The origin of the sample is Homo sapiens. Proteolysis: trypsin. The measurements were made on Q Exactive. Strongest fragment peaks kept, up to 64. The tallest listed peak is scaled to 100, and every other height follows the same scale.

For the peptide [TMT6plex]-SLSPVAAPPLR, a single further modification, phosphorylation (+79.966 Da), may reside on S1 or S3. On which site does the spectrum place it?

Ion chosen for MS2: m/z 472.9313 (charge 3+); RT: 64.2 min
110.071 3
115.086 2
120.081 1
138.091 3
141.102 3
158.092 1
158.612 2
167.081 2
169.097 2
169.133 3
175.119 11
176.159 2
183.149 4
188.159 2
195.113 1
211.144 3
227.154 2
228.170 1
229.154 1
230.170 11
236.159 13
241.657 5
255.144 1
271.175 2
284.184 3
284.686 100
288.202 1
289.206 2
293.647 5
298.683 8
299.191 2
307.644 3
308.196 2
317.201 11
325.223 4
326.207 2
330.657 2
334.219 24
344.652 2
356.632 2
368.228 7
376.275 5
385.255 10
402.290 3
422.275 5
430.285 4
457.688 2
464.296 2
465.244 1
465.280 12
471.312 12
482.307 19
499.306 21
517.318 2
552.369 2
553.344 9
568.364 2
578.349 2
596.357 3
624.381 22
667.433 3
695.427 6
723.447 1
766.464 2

A modification at S3 accounts for b1 at 317.201 and b2 at 430.285, whereas one at S1 does not. The location is S3: [TMT6plex]-SLS[Phospho]PVAAPPLR.

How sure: 99%
Assignments:
- y1-NH3, 158.092
- y1, 175.119
- tag ion, 230.170
- y4++, 241.657
- y2-NH3, 271.175
- y2, 288.202
- a1, 289.206
- internal PPL, 308.196
- b1, 317.201
- y3-NH3, 368.228
- y3, 385.255
- a2, 402.290
- b2, 430.285
- y4-H2O, 464.296
- y4-NH3, 465.280
- y4, 482.307
- b3-H3PO4, 499.306
- y5, 553.344
- b4-H3PO4, 596.357
- y6, 624.381
- b5-H3PO4, 695.427
- y7, 723.447
- b6-H3PO4, 766.464